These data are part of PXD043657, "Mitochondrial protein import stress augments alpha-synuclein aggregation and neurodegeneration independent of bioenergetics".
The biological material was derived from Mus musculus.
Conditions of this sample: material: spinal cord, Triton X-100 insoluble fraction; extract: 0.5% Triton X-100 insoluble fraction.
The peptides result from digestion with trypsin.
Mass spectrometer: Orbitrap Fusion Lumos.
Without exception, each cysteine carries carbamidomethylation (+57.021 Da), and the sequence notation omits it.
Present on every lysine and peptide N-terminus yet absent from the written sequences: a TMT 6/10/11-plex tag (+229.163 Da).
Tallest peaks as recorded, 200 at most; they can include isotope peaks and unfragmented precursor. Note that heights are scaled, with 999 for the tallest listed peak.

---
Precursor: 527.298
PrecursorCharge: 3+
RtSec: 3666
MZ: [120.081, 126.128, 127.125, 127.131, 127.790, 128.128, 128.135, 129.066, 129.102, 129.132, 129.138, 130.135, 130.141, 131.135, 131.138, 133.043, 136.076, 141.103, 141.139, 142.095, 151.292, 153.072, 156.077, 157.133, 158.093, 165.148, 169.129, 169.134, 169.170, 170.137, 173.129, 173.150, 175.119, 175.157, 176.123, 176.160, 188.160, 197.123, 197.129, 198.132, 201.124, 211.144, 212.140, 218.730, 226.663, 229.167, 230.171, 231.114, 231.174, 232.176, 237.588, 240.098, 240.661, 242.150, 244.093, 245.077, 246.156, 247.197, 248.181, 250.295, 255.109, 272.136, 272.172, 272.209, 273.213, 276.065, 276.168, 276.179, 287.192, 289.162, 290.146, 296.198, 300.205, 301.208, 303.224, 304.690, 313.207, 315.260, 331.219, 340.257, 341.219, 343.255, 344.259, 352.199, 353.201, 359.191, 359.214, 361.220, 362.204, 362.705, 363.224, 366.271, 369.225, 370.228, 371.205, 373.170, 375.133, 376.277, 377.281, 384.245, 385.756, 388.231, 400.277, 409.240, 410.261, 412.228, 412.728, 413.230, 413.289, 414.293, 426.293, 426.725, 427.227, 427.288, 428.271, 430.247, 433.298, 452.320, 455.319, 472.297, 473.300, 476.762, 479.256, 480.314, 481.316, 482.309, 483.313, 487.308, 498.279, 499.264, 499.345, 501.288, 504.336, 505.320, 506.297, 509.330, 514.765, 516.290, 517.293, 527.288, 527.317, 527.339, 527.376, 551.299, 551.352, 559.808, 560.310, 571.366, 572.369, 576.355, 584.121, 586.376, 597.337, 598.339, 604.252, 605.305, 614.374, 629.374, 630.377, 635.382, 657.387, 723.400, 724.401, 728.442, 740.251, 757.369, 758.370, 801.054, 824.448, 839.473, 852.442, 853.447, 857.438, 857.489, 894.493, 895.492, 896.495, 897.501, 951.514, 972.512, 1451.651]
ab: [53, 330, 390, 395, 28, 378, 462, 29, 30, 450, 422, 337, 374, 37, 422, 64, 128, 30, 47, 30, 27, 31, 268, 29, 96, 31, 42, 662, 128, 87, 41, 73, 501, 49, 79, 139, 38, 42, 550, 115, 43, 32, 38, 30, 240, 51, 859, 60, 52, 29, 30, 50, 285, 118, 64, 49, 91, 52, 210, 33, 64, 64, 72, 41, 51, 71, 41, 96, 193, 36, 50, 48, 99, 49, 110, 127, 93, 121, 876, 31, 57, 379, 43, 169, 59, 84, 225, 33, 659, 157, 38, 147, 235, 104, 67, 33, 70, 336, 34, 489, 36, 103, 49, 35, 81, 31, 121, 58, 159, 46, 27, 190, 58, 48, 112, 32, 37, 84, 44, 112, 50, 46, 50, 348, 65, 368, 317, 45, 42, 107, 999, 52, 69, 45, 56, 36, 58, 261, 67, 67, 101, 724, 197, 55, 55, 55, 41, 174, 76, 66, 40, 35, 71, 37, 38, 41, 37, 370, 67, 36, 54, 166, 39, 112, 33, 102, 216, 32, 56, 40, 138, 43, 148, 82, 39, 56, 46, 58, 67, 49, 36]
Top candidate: IHAGDEVIQVNR
Reliability: 0.99
Calculated monoisotopic mass: 1578.8681 Da
Share of listed intensity explained: 43%
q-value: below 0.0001
Protein: Connector enhancer of kinase suppressor of ras 3 (Cnksr3, Q8BMA3)
Protein positions: 252-263
Protein's organism: Mus musculus
Peak assignments: reporter ion = 126.13, reporter ion = 127.13, reporter ion = 127.13, reporter ion = 128.13, reporter ion = 128.14, reporter ion = 129.13, reporter ion = 129.14, reporter ion = 130.14, reporter ion = 130.14, reporter ion = 131.14, reporter ion = 131.14, y1-NH3+ = 158.09, y1+ = 175.12, y1+ isotope = 176.12, cleaved tag = 230.17, cleaved tag isotope = 231.17, b2++ = 240.66, internal AGD = 244.09, y2-NH3+ = 272.14, b3++ = 276.18, y2+ = 289.16, b4++ = 304.69, a1+ = 315.26, internal VIQ = 341.22, b1+ = 343.26, b1+ isotope = 344.26, b5++ = 362.20, b5++ isotope = 362.71, y3-NH3+ = 371.21, y3+ = 388.23, b6++ = 426.73, b6++ isotope = 427.23, a2+ = 452.32, b2+ = 480.31, b2+ isotope = 481.32, y4-H2O+ = 498.28, y4-NH3+ = 499.26, y4+ = 516.29, y4+ isotope = 517.29, b3+ = 551.35, y5+ = 629.37, y5+ isotope = 630.38, b5+ = 723.40, b5+ isotope = 724.40, y6+ = 728.44, a6+ = 824.45, y7-H2O+ = 839.47, b6+ = 852.44, b6+ isotope = 853.45, y7+ = 857.49, b7+ = 951.51, y8+ = 972.51